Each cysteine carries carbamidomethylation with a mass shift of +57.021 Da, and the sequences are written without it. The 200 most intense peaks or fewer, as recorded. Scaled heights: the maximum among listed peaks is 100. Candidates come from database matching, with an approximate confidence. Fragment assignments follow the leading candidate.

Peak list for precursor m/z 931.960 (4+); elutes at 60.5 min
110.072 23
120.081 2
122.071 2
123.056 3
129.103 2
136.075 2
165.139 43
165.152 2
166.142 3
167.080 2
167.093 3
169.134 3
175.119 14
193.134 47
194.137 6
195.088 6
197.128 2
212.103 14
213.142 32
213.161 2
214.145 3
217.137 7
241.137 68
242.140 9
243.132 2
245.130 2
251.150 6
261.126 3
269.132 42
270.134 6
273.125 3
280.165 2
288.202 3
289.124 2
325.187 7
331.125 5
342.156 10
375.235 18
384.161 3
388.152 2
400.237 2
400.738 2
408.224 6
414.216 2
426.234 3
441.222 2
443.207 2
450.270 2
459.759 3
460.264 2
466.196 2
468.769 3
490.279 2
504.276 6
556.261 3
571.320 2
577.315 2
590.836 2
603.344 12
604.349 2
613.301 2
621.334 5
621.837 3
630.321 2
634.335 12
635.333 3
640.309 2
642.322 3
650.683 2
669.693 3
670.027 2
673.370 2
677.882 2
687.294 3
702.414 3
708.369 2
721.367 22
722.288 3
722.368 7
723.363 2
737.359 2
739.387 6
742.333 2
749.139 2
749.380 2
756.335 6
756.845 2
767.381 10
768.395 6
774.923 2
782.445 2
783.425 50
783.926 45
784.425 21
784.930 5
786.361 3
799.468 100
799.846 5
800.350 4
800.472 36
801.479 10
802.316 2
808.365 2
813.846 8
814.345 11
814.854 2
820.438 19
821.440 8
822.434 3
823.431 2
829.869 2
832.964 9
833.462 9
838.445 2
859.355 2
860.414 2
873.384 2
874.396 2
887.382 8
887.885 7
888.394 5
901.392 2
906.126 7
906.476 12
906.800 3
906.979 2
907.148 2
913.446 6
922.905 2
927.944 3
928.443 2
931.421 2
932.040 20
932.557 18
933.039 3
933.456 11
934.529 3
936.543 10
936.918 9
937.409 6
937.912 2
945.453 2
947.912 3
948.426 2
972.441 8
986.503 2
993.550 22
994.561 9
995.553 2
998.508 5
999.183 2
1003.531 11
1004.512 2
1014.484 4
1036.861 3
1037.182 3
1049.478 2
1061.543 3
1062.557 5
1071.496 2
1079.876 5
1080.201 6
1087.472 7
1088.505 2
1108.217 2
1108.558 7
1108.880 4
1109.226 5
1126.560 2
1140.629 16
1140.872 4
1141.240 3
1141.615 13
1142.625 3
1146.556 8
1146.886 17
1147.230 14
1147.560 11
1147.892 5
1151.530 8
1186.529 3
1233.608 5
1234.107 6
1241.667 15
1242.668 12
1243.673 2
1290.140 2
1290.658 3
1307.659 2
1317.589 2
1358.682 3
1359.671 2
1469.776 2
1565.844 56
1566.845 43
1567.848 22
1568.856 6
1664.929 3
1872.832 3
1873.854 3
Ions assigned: 175.12 = y1 +R, 288.20 = y2 +L, 375.24 = y3 +S, 504.28 = y4 +E, 603.34 = y5 +V, 702.41 = y6 +V, 799.47 = y7 +P, 400.24 = y7^2, 468.77 = y8^2 +H, 993.55 = y9 +G, 1140.63 = y10 +F, 1241.67 = y11 +T, 621.33 = y11^2, 677.88 = y12^2 +I, 1565.84 = y14 +PN, 783.43 = y14^2, 1664.93 = y15 +V, 832.96 = y15^2, 1003.53 = y18^2 +GHF, 1126.56 = y20^2 +MD, 1233.61 = y22^2 +DV, 1290.14 = y23^2 +L, 1358.68 = y24^2 +H, 906.13 = y24^3, 1108.22 = y30^3, 782.45 = y7-NH3, 459.76 = y8-H2O^2, 774.92 = y14-NH3^2, 167.09 = internal-GH-CO, 169.13 = internal-VP-CO, 195.09 = internal-GH, 197.13 = internal-VP, 212.10 = internal-PN, 251.15 = internal-LH, 325.19 = internal-PNI, 331.13 = internal-DSGA, 342.16 = internal-GHF, 414.22 = internal-YLH, 426.23 = internal-PNIT, 441.22 = internal-GHFV, 443.21 = internal-TFGH, 630.32 = internal-PNITFG, 110.07 = H immonium, 120.08 = F immonium, 136.08 = Y immonium, 400.74 = y7^2 isotope, 460.26 = y8-H2O^2 isotope, 604.35 = y5 isotope, 621.84 = y11^2 isotope, 783.93 = y14^2 isotope, 784.43 = y14^2 2nd isotope, 784.93 = y14^2 3rd isotope, 800.47 = y7 isotope, 801.48 = y7 2nd isotope, 833.46 = y15^2 isotope, 994.56 = y9 isotope, 1108.56 = y30^3 isotope, 1234.11 = y22^2 isotope, 1242.67 = y11 isotope, 1243.67 = y11 2nd isotope, 1566.85 = y14 isotope, 1567.85 = y14 2nd isotope, 1568.86 = y14 3rd isotope
Sequence: [+43.0058]-MLDSGADYLHLDVMDGHFVPNITFGHPVVESLR - 90%
Modifications: carbamylation on the N-terminus; Formula: C166H250N44O50S2; Calculated mass: 3723.7814 Da; Stretches of unproven order: M1-D3, S4-L9, D12-V13, M14-D15, G16-F18, P20-N21

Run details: The sample was obtained from Homo sapiens. Digest: trypsin. The technique used to fragment the peptides was HCD.